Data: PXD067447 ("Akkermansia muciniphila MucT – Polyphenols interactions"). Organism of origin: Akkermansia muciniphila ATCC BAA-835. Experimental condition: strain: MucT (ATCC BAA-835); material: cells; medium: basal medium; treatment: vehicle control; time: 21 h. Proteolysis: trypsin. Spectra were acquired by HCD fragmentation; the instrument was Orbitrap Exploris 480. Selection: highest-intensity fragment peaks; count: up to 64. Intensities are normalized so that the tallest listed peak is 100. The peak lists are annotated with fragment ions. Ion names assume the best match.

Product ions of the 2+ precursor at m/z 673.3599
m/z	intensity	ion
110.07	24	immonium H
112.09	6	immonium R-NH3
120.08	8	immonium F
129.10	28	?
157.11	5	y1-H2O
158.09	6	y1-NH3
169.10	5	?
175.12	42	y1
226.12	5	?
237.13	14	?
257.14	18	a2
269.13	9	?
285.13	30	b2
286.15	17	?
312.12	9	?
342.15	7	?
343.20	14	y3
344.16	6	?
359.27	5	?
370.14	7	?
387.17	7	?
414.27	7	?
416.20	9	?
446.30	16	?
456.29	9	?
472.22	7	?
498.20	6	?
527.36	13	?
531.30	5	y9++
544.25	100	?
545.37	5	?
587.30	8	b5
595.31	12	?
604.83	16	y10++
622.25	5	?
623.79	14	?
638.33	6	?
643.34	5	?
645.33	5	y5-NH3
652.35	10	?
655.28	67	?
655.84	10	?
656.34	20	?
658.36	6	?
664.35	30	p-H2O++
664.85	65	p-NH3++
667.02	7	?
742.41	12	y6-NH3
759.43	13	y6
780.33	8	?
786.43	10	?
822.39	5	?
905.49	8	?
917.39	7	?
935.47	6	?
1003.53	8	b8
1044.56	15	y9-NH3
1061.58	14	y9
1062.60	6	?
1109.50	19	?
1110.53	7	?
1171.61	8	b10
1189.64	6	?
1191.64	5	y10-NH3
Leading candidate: HFSSKPYRPAR, high
Modifications: none; Molecular formula: C61H92N20O15; Calculated monoisotopic mass: 1344.7051 Da; Precursor mass error: +0.1 ppm; Explained intensity: 40%; Cleavages seen: 5 of 10; Source protein: Uncharacterized protein (Amuc_1717, B2UMH9); Protein's organism: Akkermansia muciniphila; Measured neutral mass: 1344.705 Da